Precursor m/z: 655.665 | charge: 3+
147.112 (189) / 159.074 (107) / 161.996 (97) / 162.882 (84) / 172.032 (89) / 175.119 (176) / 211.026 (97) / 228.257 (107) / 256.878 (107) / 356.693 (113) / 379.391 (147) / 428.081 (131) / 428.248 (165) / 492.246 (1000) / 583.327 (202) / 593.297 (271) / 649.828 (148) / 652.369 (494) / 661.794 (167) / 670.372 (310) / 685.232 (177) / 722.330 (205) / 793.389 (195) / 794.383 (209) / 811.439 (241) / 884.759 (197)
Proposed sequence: EGKLEILSTSNAETPM(ox)TK
Confidence in the match: highly likely, 90%
Mods: oxidation on M16
Formula: C82H141N21O32S
Intensity explained: 51%
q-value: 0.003
Source protein: Superoxide dismutase (B9G79_07175, A0A1Z3N7C8)
Protein positions: 131-148
Measured neutral mass: 1963.973 Da
Stretches of unproven order: E1-L4, E5-I6, L7-A12, P15-T17
Peak identities:
147.112 (189) "y1" / 159.074 (107) "a2" / 161.996 (97) "?" / 162.882 (84) "?" / 172.032 (89) "?" / 175.119 (176) "?" / 211.026 (97) "?" / 228.257 (107) "?" / 256.878 (107) "?" / 356.693 (113) "?" / 379.391 (147) "?" / 428.081 (131) "?" / 428.248 (165) "b4" / 492.246 (1000) "y4" / 583.327 (202) "?" / 593.297 (271) "y5" / 649.828 (148) "?" / 652.369 (494) "b6-H2O" / 661.794 (167) "?" / 670.372 (310) "b6" / 685.232 (177) "?" / 722.330 (205) "y6" / 793.389 (195) "?" / 794.383 (209) "?" / 811.439 (241) "?" / 884.759 (197) "?"

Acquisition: Experimental condition: organism: Bdellovibrio bacteriovorus; material: cells; extract: whole cell extract; method: Q Exactive, HCD, 120 min gradient. Peptides were produced with trypsin as the protease. MS2 fragmentation method: HCD.